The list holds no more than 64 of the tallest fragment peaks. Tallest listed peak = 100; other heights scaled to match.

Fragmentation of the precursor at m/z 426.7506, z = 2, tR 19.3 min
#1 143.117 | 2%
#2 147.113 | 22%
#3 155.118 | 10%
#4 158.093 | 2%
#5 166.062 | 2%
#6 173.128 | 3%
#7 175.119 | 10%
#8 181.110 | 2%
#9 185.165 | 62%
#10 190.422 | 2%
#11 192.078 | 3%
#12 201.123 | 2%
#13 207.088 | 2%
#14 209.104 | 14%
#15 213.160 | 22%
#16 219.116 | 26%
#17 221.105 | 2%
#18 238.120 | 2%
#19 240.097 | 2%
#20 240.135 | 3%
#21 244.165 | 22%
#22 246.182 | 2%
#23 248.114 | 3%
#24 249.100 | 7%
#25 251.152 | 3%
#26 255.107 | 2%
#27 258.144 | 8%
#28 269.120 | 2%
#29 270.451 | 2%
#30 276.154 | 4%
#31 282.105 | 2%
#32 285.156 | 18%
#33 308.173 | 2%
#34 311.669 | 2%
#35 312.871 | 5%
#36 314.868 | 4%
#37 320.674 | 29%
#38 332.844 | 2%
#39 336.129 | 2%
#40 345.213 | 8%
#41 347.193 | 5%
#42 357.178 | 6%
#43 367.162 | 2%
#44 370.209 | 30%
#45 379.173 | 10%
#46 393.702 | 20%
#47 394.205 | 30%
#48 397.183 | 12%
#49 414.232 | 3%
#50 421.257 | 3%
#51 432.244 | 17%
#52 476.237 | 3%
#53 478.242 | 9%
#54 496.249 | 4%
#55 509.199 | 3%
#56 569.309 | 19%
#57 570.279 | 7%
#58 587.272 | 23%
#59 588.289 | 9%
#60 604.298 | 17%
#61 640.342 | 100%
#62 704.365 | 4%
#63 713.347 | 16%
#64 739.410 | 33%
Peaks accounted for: 147.113 -> y1 | 181.110 -> AH-CO internal | 185.165 -> a2 | 209.104 -> AH internal | 213.160 -> b2 | 244.165 -> y2 | 276.154 -> y5-H2O++ | 285.156 -> y5++ | 308.173 -> VAH internal | 311.669 -> y6-H2O++ | 320.674 -> y6++ | 345.213 -> y3 | 370.209 -> y7++ | 397.183 -> AHST internal | 414.232 -> y4-H2O | 421.257 -> b4 | 432.244 -> y4 | 569.309 -> y5 | 640.342 -> y6 | 739.410 -> y7
Likeliest peptide: LVAHSTPK
Confidence: uncertain
Other contenders: IVAHSTPK - uncertain
The I/L forms fit the peaks equally well.

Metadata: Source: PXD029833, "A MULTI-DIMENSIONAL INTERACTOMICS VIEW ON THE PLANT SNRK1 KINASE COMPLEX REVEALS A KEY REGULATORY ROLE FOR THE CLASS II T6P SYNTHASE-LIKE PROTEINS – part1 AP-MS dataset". The specimen is from Arabidopsis thaliana. Digestion was done with trypsin.